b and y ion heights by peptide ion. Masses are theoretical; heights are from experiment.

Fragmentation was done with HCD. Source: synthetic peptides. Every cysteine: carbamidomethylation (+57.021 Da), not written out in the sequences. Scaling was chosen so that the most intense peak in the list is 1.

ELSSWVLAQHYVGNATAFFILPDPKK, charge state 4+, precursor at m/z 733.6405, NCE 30
peak(147.1128, 0.07) [y1]
peak(243.1339, 0.22) [b2]
peak(275.2078, 0.02) [y2]
peak(292.6738, 0.04) [y5^2]
peak(330.1660, 0.04) [b3]
peak(349.2158, 0.02) [y6^2]
peak(372.2605, 0.59) [y3]
peak(417.1980, 0.01) [b4]
peak(479.2920, 0.07) [y8^2]
peak(487.2875, 0.02) [y4]
peak(552.8262, 0.09) [y9^2]
peak(576.2958, 0.01) [b10^2]
peak(584.3402, 1.00) [y5]
peak(588.3448, 0.04) [y10^2]
peak(603.2773, 0.01) [b5]
peak(638.8687, 0.04) [y11^2]
peak(640.0122, 0.04) [y17^3]
peak(697.4243, 0.55) [y6]
peak(706.3774, 0.13) [y19^3]
peak(707.3617, 0.08) [b12^2]
peak(744.0721, 0.11) [y20^3]
peak(759.9194, 0.05) [y14^2]
peak(777.0950, 0.12) [y21^3]
peak(809.4536, 0.05) [y15^2]
peak(810.5084, 0.57) [y7]
peak(815.4298, 0.05) [b7]
peak(839.1214, 0.02) [y22^3]
peak(890.9852, 0.04) [y16^2]
peak(897.1428, 0.05) [y24^3]
peak(957.5768, 0.42) [y8]
peak(1059.0625, 0.04) [y19^2]
peak(1104.6451, 0.30) [y9]
peak(1115.6046, 0.09) [y20^2]
peak(1175.6823, 0.15) [y10]
peak(1276.7300, 0.05) [y11]
peak(1413.7162, 0.02) [b12]

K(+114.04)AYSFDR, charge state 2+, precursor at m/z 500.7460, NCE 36
peak(175.1190, 0.33) [y1]
peak(290.1459, 0.06) [y2]
peak(314.1823, 0.06) [b2]
peak(437.2143, 0.08) [y3]
peak(477.2456, 0.06) [b3]
peak(524.2463, 0.35) [y4]
peak(687.3097, 1.00) [y5]
peak(758.3468, 0.69) [y6]

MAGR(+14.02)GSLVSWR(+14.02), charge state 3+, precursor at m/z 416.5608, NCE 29
peak(189.1346, 0.08) [y1]
peak(203.0849, 0.01) [b2]
peak(375.2139, 0.05) [y2]
peak(462.2459, 0.35) [y3]
peak(523.2987, 0.30) [y9^2]
peak(558.8173, 1.00) [y10^2]
peak(561.3143, 0.14) [y4]
peak(574.2766, 0.05) [b6]
peak(674.3984, 0.02) [y5]
peak(687.3607, 0.16) [b7]
peak(761.4304, 0.01) [y6]
peak(786.4291, 0.01) [b8]
peak(818.4519, 0.04) [y7]

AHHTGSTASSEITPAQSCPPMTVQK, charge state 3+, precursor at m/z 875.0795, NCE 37
peak(147.1128, 0.15) [y1]
peak(209.1033, 0.13) [b2]
peak(275.1714, 0.16) [y2]
peak(346.1622, 0.13) [b3]
peak(374.2398, 0.08) [y3]
peak(382.1777, 0.06) [b8^2]
peak(447.2099, 0.10) [b4]
peak(469.2097, 0.06) [b10^2]
peak(475.2875, 0.13) [y4]
peak(533.7311, 0.10) [b11^2]
peak(590.2731, 0.07) [b12^2]
peak(591.2634, 0.05) [b6]
peak(672.3259, 0.13) [y12^2]
peak(703.3807, 0.10) [y6]
peak(763.3482, 0.08) [b8]
peak(800.4335, 1.00) [y7]
peak(832.3871, 0.10) [b17^2]
peak(960.4641, 0.11) [y8]
peak(1047.4962, 0.13) [y9]
peak(1066.4548, 0.30) [b11]
peak(1179.5389, 0.11) [b12]
peak(1280.5865, 0.06) [b13]
peak(1343.6447, 0.13) [y12]
peak(1444.6923, 0.06) [y13]

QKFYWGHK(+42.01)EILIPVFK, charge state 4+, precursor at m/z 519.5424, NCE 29
peak(147.1128, 0.05) [y1]
peak(197.1284, 0.15) [y3^2]
peak(245.6548, 0.34) [y4^2]
peak(294.1812, 0.35) [y2]
peak(302.1969, 0.01) [y5^2]
peak(393.2496, 0.08) [y3]
peak(404.2292, 0.02) [b3]
peak(416.2050, 0.02) [b9^3]
peak(490.3024, 1.00) [y4]
peak(559.2825, 0.02) [b8^2]
peak(603.3865, 0.11) [y5]
peak(623.8038, 0.24) [b9^2]
peak(661.8952, 0.02) [y11^2]
peak(680.3458, 0.42) [b10^2]
peak(716.4705, 0.04) [y6]
peak(736.8879, 0.28) [b11^2]
peak(793.4299, 0.03) [b12^2]

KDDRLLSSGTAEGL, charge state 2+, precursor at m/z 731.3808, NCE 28
peak(132.1019, 0.09) [y1]
peak(189.1234, 0.16) [y2]
peak(244.1292, 0.08) [b2]
peak(318.1660, 0.09) [y3]
peak(359.1561, 0.08) [b3]
peak(389.2031, 0.07) [y4]
peak(486.7591, 0.02) [b9^2]
peak(490.2508, 0.02) [y5]
peak(537.2829, 0.20) [b10^2]
peak(547.2722, 0.03) [y6]
peak(572.8015, 0.43) [b11^2]
peak(634.3043, 0.04) [y7]
peak(637.3228, 1.00) [b12^2]
peak(665.8335, 0.44) [b13^2]
peak(721.3363, 0.07) [y8]
peak(741.4254, 0.22) [b6]
peak(828.4574, 0.07) [b7]
peak(834.4203, 0.01) [y9]
peak(915.4894, 0.06) [b8]
peak(972.5109, 0.07) [b9]
peak(1073.5586, 0.10) [b10]
peak(1103.6055, 0.04) [y11]
peak(1144.5957, 0.18) [b11]
peak(1218.6324, 0.07) [y12]
peak(1273.6383, 0.06) [b12]
peak(1330.6598, 0.02) [b13]
peak(1333.6594, 0.04) [y13]

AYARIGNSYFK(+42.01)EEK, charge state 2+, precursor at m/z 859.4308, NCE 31
peak(147.1128, 0.49) [y1]
peak(276.1554, 0.46) [y2]
peak(405.1980, 0.22) [y3]
peak(575.3035, 0.50) [y4]
peak(833.4265, 0.20) [b8]
peak(996.4897, 0.49) [b9]
peak(1143.5582, 1.00) [b10]
peak(1256.6157, 0.25) [y10]
peak(1313.6637, 0.51) [b11]
peak(1442.7063, 0.52) [b12]
peak(1571.7489, 0.43) [b13]

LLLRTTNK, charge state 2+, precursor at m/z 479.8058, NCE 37
peak(147.1128, 0.41) [y1]
peak(227.1754, 0.36) [b2]
peak(261.1557, 0.16) [y2]
peak(340.2595, 0.02) [b3]
peak(362.2034, 0.04) [y3]
peak(366.7218, 0.04) [y6^2]
peak(423.2638, 0.16) [y7^2]
peak(463.2511, 0.07) [y4]
peak(496.3606, 0.13) [b4]
peak(597.4083, 0.05) [b5]
peak(619.3522, 0.16) [y5]
peak(698.4559, 0.12) [b6]
peak(732.4363, 1.00) [y6]
peak(812.4988, 0.36) [b7]
peak(845.5203, 0.56) [y7]

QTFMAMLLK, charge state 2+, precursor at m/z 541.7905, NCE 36
peak(147.1128, 0.74) [y1]
peak(230.1135, 0.14) [b2]
peak(260.1969, 0.78) [y2]
peak(373.2809, 0.38) [y3]
peak(377.1819, 0.02) [b3]
peak(504.3214, 0.36) [y4]
peak(575.3585, 1.00) [y5]
peak(579.2595, 0.02) [b5]
peak(706.3990, 0.64) [y6]
peak(853.4674, 0.38) [y7]
peak(954.5151, 0.07) [y8]

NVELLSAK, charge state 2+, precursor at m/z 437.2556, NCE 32
peak(147.1128, 0.26) [y1]
peak(214.1186, 0.30) [b2]
peak(218.1499, 0.29) [y2]
peak(305.1819, 0.86) [y3]
peak(343.1612, 0.09) [b3]
peak(418.2660, 0.47) [y4]
peak(531.3501, 0.50) [y5]
peak(660.3926, 1.00) [y6]
peak(759.4611, 0.07) [y7]

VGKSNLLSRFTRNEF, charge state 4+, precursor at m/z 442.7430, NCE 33
peak(157.0972, 0.02) [b2]
peak(166.0863, 0.29) [y1]
peak(283.1401, 0.02) [y4^2]
peak(285.1921, 0.01) [b3]
peak(372.2242, 0.01) [b4]
peak(485.2487, 0.02) [y7^2]
peak(486.2671, 0.06) [b5]
peak(528.7647, 0.22) [y8^2]
peak(537.9583, 0.03) [y13^3]
peak(556.9654, 0.05) [y14^3]
peak(585.3067, 0.36) [y9^2]
peak(599.3511, 0.03) [b6]
peak(641.8488, 0.13) [y10^2]
peak(666.3206, 0.03) [y5]
peak(698.8702, 0.16) [y11^2]
peak(742.3862, 1.00) [y12^2]
peak(813.3890, 0.04) [y6]